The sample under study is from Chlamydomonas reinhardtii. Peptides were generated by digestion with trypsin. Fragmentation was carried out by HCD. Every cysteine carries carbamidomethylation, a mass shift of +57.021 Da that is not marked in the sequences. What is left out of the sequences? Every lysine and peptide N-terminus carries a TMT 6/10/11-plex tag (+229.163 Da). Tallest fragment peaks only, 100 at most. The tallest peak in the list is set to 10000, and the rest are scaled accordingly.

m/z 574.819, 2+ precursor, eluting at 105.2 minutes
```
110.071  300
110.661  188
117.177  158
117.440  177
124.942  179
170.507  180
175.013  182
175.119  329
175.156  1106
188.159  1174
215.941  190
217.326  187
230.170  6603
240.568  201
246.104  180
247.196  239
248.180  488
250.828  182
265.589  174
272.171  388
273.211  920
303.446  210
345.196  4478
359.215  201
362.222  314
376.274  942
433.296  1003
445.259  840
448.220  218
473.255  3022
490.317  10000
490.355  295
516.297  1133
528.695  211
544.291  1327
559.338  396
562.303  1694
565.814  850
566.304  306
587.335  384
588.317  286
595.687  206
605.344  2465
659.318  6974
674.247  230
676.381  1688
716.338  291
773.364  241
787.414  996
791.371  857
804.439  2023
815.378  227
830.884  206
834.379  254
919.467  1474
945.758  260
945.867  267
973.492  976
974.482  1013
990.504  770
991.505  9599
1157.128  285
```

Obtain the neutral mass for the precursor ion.
Taking the proton mass 1.00728 off the m/z and then multiplying by 2 gives 1147.623 Da.

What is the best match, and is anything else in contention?
DQAN(+0.98)GGK
Chance of being right: 99%

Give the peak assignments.
230.17 is whole tag, 345.20 is b1, 376.27 is y1, 433.30 is y2, 445.26 is a2, 473.26 is b2, 490.32 is y3, 516.30 is a3, 544.29 is b3, 565.81 is p-H2O^2, 566.30 is p-NH3^2, 587.34 is y4-H2O, 588.32 is y4-NH3, 605.34 is y4, 659.32 is b4, 676.38 is y5, 716.34 is b5, 773.36 is b6, 787.41 is y6-NH3, 804.44 is y6

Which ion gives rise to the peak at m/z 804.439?
m/z 804.439 represents y6, namely the last 6 residues (QANGGK), charge 1+.

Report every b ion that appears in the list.
b1, b2, b3, b4, b5 and b6.

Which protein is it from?
Pherophorin-C2 protein (Q3HTK5), residues 804 to 810 (shared; other genes: 1).

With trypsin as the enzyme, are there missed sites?
None.